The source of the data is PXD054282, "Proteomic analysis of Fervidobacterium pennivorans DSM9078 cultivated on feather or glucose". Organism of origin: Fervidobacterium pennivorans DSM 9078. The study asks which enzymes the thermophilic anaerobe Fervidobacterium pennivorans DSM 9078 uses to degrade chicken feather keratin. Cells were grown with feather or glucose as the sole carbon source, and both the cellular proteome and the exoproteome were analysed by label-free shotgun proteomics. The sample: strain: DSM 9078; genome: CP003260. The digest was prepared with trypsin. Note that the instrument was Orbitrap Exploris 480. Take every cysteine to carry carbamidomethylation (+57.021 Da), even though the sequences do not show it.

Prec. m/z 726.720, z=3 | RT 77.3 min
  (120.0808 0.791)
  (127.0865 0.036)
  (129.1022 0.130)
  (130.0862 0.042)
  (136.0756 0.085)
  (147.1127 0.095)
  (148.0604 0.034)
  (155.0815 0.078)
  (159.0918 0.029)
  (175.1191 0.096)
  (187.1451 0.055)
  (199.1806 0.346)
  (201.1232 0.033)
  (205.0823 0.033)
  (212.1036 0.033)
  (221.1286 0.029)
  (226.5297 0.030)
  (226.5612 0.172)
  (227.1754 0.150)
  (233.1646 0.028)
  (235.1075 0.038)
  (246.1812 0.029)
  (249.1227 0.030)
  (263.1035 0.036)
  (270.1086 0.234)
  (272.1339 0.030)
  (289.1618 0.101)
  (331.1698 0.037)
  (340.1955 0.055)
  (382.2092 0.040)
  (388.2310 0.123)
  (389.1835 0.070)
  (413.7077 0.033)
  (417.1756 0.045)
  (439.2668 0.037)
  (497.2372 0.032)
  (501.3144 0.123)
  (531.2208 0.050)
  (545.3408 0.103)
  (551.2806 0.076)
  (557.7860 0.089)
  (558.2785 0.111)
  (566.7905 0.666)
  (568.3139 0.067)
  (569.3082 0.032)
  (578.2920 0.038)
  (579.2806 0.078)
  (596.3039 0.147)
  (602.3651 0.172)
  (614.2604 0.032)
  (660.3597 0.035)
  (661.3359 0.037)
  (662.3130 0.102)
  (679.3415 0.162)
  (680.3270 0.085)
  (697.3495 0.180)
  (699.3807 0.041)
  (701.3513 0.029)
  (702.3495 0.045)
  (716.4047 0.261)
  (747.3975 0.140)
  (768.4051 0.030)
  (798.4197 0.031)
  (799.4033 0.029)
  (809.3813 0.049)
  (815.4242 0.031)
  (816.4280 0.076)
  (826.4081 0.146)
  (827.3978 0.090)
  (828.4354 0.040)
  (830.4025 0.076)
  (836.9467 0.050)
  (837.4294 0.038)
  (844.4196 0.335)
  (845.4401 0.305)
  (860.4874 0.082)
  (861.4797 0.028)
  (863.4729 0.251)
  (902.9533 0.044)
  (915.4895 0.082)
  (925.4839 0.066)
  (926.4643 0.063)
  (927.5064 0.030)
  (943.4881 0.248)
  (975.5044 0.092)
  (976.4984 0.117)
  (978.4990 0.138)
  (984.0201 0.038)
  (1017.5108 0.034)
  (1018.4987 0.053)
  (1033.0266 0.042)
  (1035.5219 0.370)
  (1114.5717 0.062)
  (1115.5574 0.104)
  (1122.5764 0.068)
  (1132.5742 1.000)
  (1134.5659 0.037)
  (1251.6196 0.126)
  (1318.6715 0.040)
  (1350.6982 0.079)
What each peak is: 147.1127: y1 +K, 545.3408: y4 +ERI, 660.3597: y5 +D, 747.3975: y6 +S, 860.4874: y7 +I, 975.5044: y8 +D, 1122.5764: y9 +F, 1251.6196: y10 +E, 1350.6982: y11 +V, 845.4401: y14^2 +PNK, 902.9533: y15^2 +D, 976.4984: y16^2 +F, 1033.0266: y17^2 +L, 227.1754: b2 +IL, 1318.6715: b11, 129.1022: y1-H2O, 130.0862: y1-NH3, 568.3139: b5-H2O, 199.1806: a2, 340.1955: int PNK, 439.2668: int PNKV, 120.0808: F immonium
Hits:
1. ILFDPNKVEFDISDERIK (very high)
Chemical formula: C99H156N24O31 | Calculated mass: 2177.1368 Da | Share of listed intensity explained: 28% | Bond coverage: 13 of 17 | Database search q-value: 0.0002